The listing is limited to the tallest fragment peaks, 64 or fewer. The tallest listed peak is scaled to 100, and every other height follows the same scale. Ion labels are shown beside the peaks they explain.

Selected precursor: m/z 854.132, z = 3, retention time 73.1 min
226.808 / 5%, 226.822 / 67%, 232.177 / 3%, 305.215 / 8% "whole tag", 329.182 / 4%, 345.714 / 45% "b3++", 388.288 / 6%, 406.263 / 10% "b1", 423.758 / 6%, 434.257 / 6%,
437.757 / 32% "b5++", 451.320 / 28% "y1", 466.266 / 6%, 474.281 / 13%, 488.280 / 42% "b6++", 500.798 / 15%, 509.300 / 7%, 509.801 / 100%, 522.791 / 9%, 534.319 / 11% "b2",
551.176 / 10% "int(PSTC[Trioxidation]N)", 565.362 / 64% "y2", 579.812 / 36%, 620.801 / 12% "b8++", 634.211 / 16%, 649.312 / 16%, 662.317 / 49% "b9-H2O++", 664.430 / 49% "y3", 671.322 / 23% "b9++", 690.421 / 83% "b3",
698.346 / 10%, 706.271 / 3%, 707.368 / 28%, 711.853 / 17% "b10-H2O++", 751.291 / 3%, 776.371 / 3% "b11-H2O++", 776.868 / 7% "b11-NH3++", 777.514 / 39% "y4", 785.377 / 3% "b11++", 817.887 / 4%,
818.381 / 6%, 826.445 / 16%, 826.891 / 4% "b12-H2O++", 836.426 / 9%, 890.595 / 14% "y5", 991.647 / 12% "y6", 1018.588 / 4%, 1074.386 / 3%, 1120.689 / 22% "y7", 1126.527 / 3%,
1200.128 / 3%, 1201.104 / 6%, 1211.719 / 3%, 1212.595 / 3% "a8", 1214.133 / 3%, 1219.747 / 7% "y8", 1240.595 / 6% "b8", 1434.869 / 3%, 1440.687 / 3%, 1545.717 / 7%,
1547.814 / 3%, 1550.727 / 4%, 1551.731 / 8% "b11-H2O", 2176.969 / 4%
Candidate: [TMTpro]-TQRPSTC[Trioxidation]NTVETLLVNK[TMTpro]
Probability correct: 0.90
Modifications: a TMTpro tag on the N-terminus, trioxidation on C7 and a TMTpro tag on K17
Formula: C95[13C]14H188N26[15N]4O37S
Monoisotopic mass: 2559.3823 Da
Explained intensity: 58%
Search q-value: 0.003
Neutral mass: 2559.374 Da

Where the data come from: The peptides come from proteins digested with trypsin. The spectra were recorded on Orbitrap Fusion Lumos.